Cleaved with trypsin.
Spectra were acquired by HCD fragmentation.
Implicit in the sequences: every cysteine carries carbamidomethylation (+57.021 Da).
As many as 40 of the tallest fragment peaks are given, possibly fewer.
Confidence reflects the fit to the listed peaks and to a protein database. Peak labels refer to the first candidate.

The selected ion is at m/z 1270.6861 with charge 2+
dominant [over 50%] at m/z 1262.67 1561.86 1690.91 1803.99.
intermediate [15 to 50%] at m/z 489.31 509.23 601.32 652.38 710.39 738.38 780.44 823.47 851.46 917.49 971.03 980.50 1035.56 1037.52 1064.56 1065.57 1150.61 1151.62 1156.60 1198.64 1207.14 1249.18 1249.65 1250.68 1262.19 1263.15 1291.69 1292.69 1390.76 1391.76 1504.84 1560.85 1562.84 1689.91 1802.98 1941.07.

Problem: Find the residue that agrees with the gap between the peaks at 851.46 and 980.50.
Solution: A residue mass of 129.04, that of glutamate (E), matches the observed gap of 129.04.

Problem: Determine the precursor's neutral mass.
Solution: 2539.358 Da, i.e. (m/z − 1.00728) × 2.

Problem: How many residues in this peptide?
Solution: Length: 21 residues.

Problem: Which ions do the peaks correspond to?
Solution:
y4: 489.31
y5 +Y: 652.38
y6 +Q: 780.44
y7 +H: 917.49
y8 +F: 1064.56
y10 +NI: 1291.69
y11 +V: 1390.76
y13 +GI: 1560.85
y14 +E: 1689.91
y15 +L: 1802.98
b5: 601.32
b6 +H: 738.38
b7 +L: 851.46
b8 +E: 980.50
b9 +G: 1037.52
b10 +I: 1150.61
a6: 710.39
a7: 823.47
precursor-NH3++: 1262.19
internal-LEEH: 509.23
y8 iso1: 1065.57
b10 iso1: 1151.62
y10 iso1: 1292.69
y11 iso1: 1391.76

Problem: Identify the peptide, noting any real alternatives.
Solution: TKLEEHLEGIVNIFHQYSVRK
Estimated confidence: firm

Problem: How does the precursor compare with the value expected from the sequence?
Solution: That is an error of +1.2 ppm, since the calculated m/z is 1270.6846.